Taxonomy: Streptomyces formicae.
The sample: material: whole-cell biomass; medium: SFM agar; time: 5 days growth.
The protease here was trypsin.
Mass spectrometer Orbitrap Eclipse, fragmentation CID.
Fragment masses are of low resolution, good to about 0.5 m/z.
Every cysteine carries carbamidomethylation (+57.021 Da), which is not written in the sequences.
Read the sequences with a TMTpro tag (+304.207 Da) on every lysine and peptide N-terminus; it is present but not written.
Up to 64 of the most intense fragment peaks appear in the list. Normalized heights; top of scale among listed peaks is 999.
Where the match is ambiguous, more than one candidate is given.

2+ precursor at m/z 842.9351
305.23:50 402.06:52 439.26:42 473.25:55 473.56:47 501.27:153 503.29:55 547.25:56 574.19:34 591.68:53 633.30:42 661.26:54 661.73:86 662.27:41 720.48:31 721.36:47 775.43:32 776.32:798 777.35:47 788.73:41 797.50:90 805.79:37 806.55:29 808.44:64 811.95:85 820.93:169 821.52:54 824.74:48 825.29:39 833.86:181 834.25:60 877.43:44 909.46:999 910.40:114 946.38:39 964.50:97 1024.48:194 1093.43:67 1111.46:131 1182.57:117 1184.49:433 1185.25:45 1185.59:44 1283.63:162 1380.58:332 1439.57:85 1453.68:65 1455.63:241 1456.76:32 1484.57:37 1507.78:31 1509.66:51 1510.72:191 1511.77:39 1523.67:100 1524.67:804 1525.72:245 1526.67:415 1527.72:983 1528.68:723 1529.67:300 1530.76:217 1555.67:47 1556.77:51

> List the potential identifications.
PVCDTSFATGVAR
Certainty: 0.99

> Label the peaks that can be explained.
503.29 (y5) | 574.19 (y6) | 721.36 (y7) | 808.44 (y8) | 909.46 (y9) | 1024.48 (y10) | 1184.49 (y11) | 501.27 (b2) | 661.26 (b3) | 776.32 (b4) | 877.43 (b5) | 964.50 (b6) | 1111.46 (b7) | 1182.57 (b8) | 1439.57 (b11) | 1510.72 (b12) | 946.38 (b6-18) | 1093.43 (b7-18) | 473.25 (a2) | 633.30 (a3) | 1283.63 (y12 or b9) | 833.86 (parent-18^2) | 777.35 (b4 isotope) | 910.40 (y9 isotope) | 1511.77 (b12 isotope)

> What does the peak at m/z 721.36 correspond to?
m/z 721.36 is assigned as y7, that is, the last 7 residues (FATGVAR), charge 1+.

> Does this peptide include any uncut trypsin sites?
Count: 0.

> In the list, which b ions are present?
b2, b3, b4, b5, b6, b7, b8, b11 and b12.